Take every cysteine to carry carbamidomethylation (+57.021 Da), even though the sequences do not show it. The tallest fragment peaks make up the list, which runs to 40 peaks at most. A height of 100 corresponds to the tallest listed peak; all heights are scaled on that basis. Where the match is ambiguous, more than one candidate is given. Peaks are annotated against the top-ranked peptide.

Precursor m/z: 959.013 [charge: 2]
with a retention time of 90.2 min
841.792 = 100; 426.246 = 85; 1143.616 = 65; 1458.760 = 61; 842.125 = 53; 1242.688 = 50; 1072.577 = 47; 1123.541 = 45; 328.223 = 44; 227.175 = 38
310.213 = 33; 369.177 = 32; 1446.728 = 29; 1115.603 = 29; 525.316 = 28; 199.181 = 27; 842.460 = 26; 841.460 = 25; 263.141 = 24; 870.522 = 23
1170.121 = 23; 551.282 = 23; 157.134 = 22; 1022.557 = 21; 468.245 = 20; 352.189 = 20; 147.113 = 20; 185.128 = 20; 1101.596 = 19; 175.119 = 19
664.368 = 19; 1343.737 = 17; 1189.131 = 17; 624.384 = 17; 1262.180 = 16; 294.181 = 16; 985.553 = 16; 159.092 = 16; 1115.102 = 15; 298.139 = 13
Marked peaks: 175.119 [y1], 426.246 [y4], 525.316 [y5], 624.384 [y6], 870.522 [y8], 985.553 [y9], 1072.577 [y10], 1143.616 [y11], 1242.688 [y12], 1343.737 [y13], 1458.760 [y14], 227.175 [b2], 328.223 [b3], 310.213 [b3-H2O], 199.181 [a2]
ID: LLTMN(deam)TVASDFVVVPGPR
Confidence in the match: almost certain
Not ruled out: none close
Mods: deamidation on N5; Formula: C86H141N21O26S; Theoretical neutral mass: 1916.0077 Da; Intensity explained: 46%; Taxon: Myxococcus xanthus; Observed mass: 1916.011 Da; Order not shown by the fragments: F11-V12, P15-P17

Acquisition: Material from Myxococcus xanthus DK 1622 was analysed. Conditions of this sample: strain: DK1622 derivative. Proteolytic enzyme: trypsin. Analysis was carried out on Q Exactive.